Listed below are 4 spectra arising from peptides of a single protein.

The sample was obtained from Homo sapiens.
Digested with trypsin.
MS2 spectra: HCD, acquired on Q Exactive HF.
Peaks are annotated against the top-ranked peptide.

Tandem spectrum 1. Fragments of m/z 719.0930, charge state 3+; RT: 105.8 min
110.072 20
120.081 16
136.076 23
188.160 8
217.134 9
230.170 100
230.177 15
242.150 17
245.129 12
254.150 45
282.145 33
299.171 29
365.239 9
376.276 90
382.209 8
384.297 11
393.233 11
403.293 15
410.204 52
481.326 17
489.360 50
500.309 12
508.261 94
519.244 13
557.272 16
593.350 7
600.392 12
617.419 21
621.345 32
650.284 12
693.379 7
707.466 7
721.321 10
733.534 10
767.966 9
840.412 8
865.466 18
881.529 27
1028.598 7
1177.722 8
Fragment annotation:
376.28  y1 +K(tmt)
733.53  y2 +K(tmt)
481.33  y4^2 +EV
1177.72  y6 +TD
767.97  y9^2 +PFI
393.23  b1 +(tmt)-Y
508.26  b2 +D
621.35  b3 +L
865.47  b5 +PF
365.24  a1
593.35  a3
120.08  Imm-F
136.08  Imm-Y
230.17  tag ion
Assignment: (tmt)-YDLPFITDEVK(tmt)K(tmt) (0.99)

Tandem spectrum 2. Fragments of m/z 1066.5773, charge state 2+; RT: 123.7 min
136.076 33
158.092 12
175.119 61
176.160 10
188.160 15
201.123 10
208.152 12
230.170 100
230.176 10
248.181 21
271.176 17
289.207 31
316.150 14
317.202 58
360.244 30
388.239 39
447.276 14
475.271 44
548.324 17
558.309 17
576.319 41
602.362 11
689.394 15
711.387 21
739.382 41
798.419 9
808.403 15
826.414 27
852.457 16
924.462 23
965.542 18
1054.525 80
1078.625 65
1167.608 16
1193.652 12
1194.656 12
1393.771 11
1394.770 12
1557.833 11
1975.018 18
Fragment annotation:
175.12  y1 +R
602.36  y6
689.39  y7 +S
852.46  y8 +Y
965.54  y9 +L
1078.63  y10 +I
1193.65  y11 +D
1393.77  y13 +SL
317.20  b1 +(tmt)-S
388.24  b2 +A
475.27  b3 +S
576.32  b4 +T
739.38  b5 +Y
826.41  b6 +S
1054.53  b8 +LD
1167.61  b9 +I
158.09  y1-17
271.18  y2-17
558.31  b4-18
808.40  b6-18
289.21  a1
360.24  a2
447.28  a3
548.32  a4
711.39  a5
798.42  a6
201.12  int. SL
316.15  int. SLD
136.08  Imm-Y
230.17  tag ion
1194.66  y11 iso1
1394.77  y13 iso1
Assignment: (tmt)-SASTYSLDILYSGSGILR (0.99)

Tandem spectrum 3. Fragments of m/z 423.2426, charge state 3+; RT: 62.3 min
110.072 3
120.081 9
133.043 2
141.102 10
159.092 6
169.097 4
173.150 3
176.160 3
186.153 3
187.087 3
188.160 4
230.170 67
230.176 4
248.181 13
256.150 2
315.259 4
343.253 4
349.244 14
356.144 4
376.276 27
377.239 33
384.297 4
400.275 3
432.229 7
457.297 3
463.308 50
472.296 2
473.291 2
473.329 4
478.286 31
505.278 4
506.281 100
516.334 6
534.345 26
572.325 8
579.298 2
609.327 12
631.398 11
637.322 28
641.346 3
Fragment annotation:
376.28  y1 +K(tmt)
463.31  y2 +S
534.35  y3 +A
631.40  y4 +P
377.24  b1 +(tmt)-F
506.28  b2 +E
637.32  b3 +M
516.33  y3-18
349.24  a1
478.29  a2
609.33  a3
141.10  int. PA-28
169.10  int. PA
120.08  Imm-F
230.17  tag ion
Assignment: (tmt)-FEMPASK(tmt) (0.99)

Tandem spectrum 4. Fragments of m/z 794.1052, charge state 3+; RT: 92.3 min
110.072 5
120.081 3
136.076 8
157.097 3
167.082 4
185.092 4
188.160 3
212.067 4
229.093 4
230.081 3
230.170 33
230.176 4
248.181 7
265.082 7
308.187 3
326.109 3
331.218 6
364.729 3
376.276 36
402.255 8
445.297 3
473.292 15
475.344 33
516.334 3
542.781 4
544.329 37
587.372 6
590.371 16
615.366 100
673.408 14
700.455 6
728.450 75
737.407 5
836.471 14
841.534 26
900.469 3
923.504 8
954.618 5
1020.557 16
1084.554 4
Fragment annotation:
376.28  y1 +K(tmt)
475.34  y2 +V
590.37  y3 +D
737.41  y4 +M(ox)
900.47  y5 +Y
1084.55  y7 +PS
542.78  y7^2
331.22  b1 +(tmt)-T
402.26  b2 +A
473.29  b3 +A
544.33  b4 +A
615.37  b5 +A
728.45  b6 +I
841.53  b7 +I
954.62  b8 +L
673.41  y4-64
836.47  y5-64
923.50  y6-64
1020.56  y7-64
445.30  a3
516.33  a4
587.37  a5
700.46  a6
157.10  int. PS-28
167.08  int. PS-18
185.09  int. PS
229.09  int. NN
136.08  Imm-Y
230.17  tag ion
Assignment: (tmt)-TAAAAIILNNNPSYM(ox)DVK(tmt) (0.99)

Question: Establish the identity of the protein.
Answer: Microsomal triglyceride transfer protein large subunit (MTTP, P55157).

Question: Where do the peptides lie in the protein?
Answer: YDLPFITDEVKK (511-522), TAAAAIILNNNPSYMDVK (541-558), FEMPASK (585-591), SASTYSLDILYSGSGILR (627-644).

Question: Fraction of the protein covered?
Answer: Covered: 55 of 894 residues = 6%.